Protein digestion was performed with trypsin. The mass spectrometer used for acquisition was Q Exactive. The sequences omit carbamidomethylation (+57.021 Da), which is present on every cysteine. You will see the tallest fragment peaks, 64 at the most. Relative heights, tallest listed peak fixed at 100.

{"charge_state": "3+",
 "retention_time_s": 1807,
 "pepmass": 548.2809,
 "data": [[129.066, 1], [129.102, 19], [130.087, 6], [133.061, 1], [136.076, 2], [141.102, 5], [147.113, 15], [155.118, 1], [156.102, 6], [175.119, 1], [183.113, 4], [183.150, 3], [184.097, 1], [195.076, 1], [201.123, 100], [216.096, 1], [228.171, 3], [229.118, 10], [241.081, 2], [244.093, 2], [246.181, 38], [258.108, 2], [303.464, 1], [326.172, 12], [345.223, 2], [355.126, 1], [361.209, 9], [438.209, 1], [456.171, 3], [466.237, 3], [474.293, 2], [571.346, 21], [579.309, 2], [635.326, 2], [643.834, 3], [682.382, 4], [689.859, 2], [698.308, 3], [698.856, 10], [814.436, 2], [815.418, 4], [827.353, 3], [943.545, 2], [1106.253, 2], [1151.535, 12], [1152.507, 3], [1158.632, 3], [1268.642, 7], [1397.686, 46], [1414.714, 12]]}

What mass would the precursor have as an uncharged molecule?
1641.821 Da, from (m/z − 1.00728) × 3.

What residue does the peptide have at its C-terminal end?
K, lysine.

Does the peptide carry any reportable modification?
No, none to report.

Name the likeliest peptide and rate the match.
1) DIQENTKDQPIDVK | very strong, 99%

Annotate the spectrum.
129.102 (y(1)-18); 130.087 (y(1)-17); 147.113 (y(1)); 201.123 (a(2)); 216.096 (int. NT); 228.171 (y(2)-18); 229.118 (b(2)); 244.093 (int. EN); 246.181 (y(2)); 258.108 (int. QE); 326.172 (int. PID); 361.209 (y(3)); 474.293 (y(4)); 571.346 (y(5)); 579.309 (y(10)(2+)); 635.326 (y(11)-17(2+)); 643.834 (y(11)(2+)); 682.382 (y(6)-17); 698.856 (y(12)-18(2+)); 814.436 (y(7)); 1151.535 (b(10)-18); 1152.507 (b(10)-17); 1268.642 (y(11)-18); 1397.686 (y(12)-17); 1414.714 (y(12))

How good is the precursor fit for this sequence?
Since the calculated m/z is 548.2809, the error works out to -0.1 ppm.